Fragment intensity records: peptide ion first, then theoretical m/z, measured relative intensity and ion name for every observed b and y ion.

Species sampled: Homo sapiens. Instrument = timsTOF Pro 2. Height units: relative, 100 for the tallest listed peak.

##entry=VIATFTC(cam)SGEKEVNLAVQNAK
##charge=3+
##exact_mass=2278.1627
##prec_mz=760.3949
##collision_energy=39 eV
|Product m/z|Rel. Int. [%]|assignment|
|:---|:---|:---|
|1034.012|100|y19++|
|874.436|68|y16++|
|823.912|66|y15++|
|998.494|48|y18++|
|630.357|46|y6|
|857.484|45|y8|
|743.897|40|y14++|
|1085.595|40|y10|
|460.251|39|y4|
|825.414|39|b15++|
|947.970|39|y17++|
|1213.690|32|y11|
|429.246|26|y8++|
|662.316|26|b12++|
|1323.625|25|b12|
|1342.733|25|y12|
|743.441|23|y7|
|1090.554|20|y20++|
|559.320|17|y5|
|880.423|16|b8|
|956.552|5|y9|
$$$$

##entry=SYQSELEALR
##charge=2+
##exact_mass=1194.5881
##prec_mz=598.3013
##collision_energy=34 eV
|Product m/z|Rel. Int. [%]|assignment|
|:---|:---|:---|
|817.441|100|y7|
|730.409|72|y6|
|601.367|50|y5|
|288.203|43|y2|
|945.500|35|y8|
|488.283|35|y4|
|379.161|30|b3|
|359.240|27|y3|
|251.103|13|b2|
$$$$

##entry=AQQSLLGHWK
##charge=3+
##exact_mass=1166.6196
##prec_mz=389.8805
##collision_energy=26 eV
|Product m/z|Rel. Int. [%]|assignment|
|:---|:---|:---|
|840.473|100|y7|
|640.357|80|y5|
|527.273|75|y4|
|753.441|72|y6|
|320.682|63|y5++|
|470.251|57|y3|
|333.192|49|y2|
|415.194|45|b4|
|641.362|44|b6|
|528.278|38|b5|
|968.531|30|y8|
$$$$

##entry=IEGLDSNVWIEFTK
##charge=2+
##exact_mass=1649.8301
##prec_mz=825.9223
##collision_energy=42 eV
|Product m/z|Rel. Int. [%]|assignment|
|:---|:---|:---|
|243.134|100|b2|
|1256.616|88|b11|
|637.356|84|y5|
|524.271|83|y4|
|828.410|77|b8|
|395.229|71|y3|
|300.155|68|b3|
|922.503|51|y7|
|1036.546|49|y8|
|729.341|48|b7|
|1238.605|47|y10|
|1351.689|37|y11|
|1123.578|35|y9|
|1408.711|35|y12|
|823.435|33|y6|
|1537.753|29|y13|
$$$$

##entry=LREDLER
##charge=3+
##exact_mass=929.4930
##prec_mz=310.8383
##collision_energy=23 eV
|Product m/z|Rel. Int. [%]|assignment|
|:---|:---|:---|
|514.262|100|b4|
|532.273|44|y4|
|409.212|39|y6++|
|304.162|38|y2|
|270.192|35|b2|
|399.235|26|b3|
|661.315|20|y5|
|627.346|19|b5|
|417.246|16|y3|
$$$$

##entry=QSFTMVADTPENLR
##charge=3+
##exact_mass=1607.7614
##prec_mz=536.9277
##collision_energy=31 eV
|Product m/z|Rel. Int. [%]|assignment|
|:---|:---|:---|
|628.341|100|y5|
|365.198|42|y6++|
|402.246|27|y3|
|595.254|23|b5|
|266.148|22|y4++|
|464.214|21|b4|
|844.416|21|y7|
|314.674|20|y5++|
|694.323|14|b6|
|288.203|13|y2|
|880.387|13|b8|
|531.289|12|y4|
|729.389|11|y6|
|1014.521|11|y9|
|363.166|10|b3|
|765.360|9|b7|
|915.453|8|y8|
$$$$